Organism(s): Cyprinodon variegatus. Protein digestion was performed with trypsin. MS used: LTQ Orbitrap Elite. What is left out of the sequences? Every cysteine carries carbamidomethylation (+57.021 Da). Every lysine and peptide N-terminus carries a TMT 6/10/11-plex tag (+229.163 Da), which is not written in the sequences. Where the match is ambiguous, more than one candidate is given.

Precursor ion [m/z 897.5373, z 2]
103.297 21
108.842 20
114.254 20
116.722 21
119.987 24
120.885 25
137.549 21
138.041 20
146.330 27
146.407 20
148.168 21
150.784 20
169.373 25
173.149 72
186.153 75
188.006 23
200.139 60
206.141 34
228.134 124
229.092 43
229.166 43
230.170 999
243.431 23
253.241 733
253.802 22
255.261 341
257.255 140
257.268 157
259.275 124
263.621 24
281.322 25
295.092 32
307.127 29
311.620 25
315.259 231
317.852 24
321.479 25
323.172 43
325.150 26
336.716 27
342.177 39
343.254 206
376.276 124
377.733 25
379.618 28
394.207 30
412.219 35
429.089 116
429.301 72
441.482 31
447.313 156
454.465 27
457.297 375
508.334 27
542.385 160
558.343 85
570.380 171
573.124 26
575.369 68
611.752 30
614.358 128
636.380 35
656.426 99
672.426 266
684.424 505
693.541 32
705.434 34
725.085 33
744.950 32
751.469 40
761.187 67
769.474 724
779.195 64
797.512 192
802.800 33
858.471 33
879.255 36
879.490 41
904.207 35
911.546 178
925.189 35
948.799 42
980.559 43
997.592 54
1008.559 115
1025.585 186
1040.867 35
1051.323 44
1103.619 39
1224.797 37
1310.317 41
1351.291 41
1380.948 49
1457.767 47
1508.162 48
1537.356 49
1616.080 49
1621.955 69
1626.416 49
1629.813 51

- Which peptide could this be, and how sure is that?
  INLNLNNPPQAK
P(correct): 99%

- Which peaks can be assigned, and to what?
  200.139 [int NL-CO] | 228.134 [int NL] | 229.092 [int NN] | 230.170 [intact tag] | 315.259 [a1] | 323.172 [int PPQ] | 342.177 [int NLN] | 343.254 [b1] | 376.276 [y1] | 394.207 [int PPQA] | 429.301 [a2] | 447.313 [y2] | 457.297 [b2] | 542.385 [a3] | 558.343 [y3-NH3] | 570.380 [b3] | 575.369 [y3] | 656.426 [a4] | 672.426 [y4] | 684.424 [b4] | 769.474 [y5] | 797.512 [b5] | 911.546 [b6] | 997.592 [a7] | 1008.559 [b7-NH3] | 1025.585 [b7]

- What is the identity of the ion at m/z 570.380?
  For m/z 570.380, the assignment is b3: the first 3 residues (INL), charge 1+.

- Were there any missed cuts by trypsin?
  The peptide contains none.

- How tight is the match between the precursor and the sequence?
  Error +2.0 ppm vs. calculated m/z 897.5355.

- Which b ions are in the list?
  b1, b2, b3, b4, b5, b6 and b7.